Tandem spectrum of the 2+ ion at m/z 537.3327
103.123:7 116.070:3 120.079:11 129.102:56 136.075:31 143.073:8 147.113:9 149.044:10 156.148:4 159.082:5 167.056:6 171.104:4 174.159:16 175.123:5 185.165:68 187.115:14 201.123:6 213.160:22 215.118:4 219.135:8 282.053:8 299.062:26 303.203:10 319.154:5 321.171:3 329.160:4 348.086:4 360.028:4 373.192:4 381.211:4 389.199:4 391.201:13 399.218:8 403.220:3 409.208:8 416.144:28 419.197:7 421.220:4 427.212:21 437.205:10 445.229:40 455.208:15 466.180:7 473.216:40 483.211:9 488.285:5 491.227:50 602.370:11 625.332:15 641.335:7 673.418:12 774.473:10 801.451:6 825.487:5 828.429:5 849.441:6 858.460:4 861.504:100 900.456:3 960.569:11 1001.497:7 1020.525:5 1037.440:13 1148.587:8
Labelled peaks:
m/z 147.113: y1 +K
m/z 303.203: y3 +GV
m/z 673.418: y7
m/z 774.473: y8 +T
m/z 861.504: y9 +S
m/z 960.569: y10 +V
m/z 213.160: b2 +IV
m/z 129.102: y1-H2O
m/z 185.165: a2
Top hit: IVSTASVLGVK
Reliability: very strong, 99%
Other candidates: none close
Calculated mass: 1072.6492 Da
Error: +1.5 ppm
Matched intensity: 35%
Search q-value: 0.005
Precursor neutral mass: 1072.651 Da
Order taken from the database: A5-L8, G9-V10

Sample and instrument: Proteolytic enzyme: trypsin.